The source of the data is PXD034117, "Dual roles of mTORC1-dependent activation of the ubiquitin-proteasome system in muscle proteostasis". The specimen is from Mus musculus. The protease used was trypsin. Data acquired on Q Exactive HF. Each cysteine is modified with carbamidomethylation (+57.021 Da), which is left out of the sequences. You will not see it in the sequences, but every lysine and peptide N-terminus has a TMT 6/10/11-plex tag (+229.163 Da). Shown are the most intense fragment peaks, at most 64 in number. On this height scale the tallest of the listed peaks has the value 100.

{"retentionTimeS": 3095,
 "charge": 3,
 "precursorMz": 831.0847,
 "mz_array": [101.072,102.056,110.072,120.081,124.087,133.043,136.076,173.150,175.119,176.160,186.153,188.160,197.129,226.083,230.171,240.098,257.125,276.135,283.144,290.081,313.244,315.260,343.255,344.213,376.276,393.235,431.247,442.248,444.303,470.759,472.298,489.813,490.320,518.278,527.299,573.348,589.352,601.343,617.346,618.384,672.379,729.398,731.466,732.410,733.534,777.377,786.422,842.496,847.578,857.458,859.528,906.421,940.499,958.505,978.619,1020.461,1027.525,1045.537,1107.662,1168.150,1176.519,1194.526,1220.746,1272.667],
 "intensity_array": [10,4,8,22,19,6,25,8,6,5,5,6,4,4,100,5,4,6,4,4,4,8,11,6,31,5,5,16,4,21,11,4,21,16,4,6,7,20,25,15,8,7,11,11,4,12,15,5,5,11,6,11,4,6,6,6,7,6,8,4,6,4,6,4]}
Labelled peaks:
376.276,y1
490.320,y2
618.384,y3
731.466,y4
859.528,y5
344.213,b1
431.247,b2
518.278,b3
617.346,b4
777.377,b5
906.421,b6
1020.461,b7
1194.526,b9
842.496,y5-NH3
1176.519,b9-H2O
589.352,a4
101.072,Q immonium
102.056,E immonium
120.081,F immonium
133.043,C(cam) immonium
136.076,Y immonium
230.171,tag ion
Likeliest peptide: NSSVCENSSYFQQLQNK, probability 0.99
Modified residues: only the fixed ones; Molecular formula: C100[13C]8H169N27[15N]2O36S; Explained intensity: 53%; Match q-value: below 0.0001; Taxon: Mus musculus; Measured neutral mass: 2490.232 Da
Looks chimeric with: LEEAGGATSVQIEMNKK, 3+, precursor 831.48. Ions: b2 472.298, b3 601.343, b4 672.379, b5 729.398, y2 733.534, b6 786.422, y3 847.578, b7 857.458, b8 958.505, y4 978.619, b9 1045.537, y5 1107.662, y6 1220.746, b11 1272.667